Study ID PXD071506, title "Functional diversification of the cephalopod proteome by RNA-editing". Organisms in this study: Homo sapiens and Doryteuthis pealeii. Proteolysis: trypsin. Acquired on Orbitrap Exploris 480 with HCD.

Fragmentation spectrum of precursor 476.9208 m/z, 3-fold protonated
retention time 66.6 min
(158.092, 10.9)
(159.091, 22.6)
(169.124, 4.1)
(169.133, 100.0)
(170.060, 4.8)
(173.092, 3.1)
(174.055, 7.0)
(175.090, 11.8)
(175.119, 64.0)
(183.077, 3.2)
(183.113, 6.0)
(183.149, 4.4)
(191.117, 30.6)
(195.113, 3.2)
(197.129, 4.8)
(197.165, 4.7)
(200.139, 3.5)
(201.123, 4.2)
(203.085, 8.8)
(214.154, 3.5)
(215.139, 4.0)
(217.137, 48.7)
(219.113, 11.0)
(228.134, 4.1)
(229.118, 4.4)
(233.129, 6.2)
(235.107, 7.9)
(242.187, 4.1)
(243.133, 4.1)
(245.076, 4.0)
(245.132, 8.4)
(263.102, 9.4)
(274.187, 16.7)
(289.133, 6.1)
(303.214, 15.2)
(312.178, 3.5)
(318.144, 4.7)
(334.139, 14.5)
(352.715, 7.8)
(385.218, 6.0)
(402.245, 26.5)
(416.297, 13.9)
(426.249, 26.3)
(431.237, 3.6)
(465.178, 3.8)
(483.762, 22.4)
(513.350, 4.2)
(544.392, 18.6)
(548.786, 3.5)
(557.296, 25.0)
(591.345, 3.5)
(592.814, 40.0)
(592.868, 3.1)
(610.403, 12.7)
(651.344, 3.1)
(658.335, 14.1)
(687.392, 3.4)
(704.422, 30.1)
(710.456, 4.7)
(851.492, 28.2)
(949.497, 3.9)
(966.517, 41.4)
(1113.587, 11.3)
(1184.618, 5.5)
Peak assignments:
158.092	y1-NH3
175.090	int(MA-CO)
175.119	y1
191.117	int(AF-CO)
200.139	y3-NH3 2+
203.085	int(MA)
217.137	a2
219.113	int(AF)
235.107	int(FD-CO)
242.187	int(KI)
245.132	b2
263.102	int(FD)
289.133	int(C[Carbamidomethyl]K)
303.214	y2
334.139	int(AFD)
352.715	y5 2+
416.297	y3
426.249	y6 2+
465.178	int(MAFD)
483.762	y7 2+
544.392	y4
548.786	y8-NH3 2+
557.296	y8 2+
592.814	y9 2+
658.335	y10 2+
687.392	y5-NH3
704.422	y5
851.492	y6
949.497	y7-NH3
966.517	y7
1113.587	y8
1184.618	y9
Shortlist:
#1 LMAFDFC[Carbamidomethyl]KIKR 0.99
Calculated monoisotopic mass: 1427.7417 Da | Error: -0.8 ppm | Bond coverage: 10 of 10 | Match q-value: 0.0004 | Protein match: Clathrin assembly protein AP180 (AP180, Q9U6M6) | Position in protein: 160-170 | Order not fixed by the main ion series: none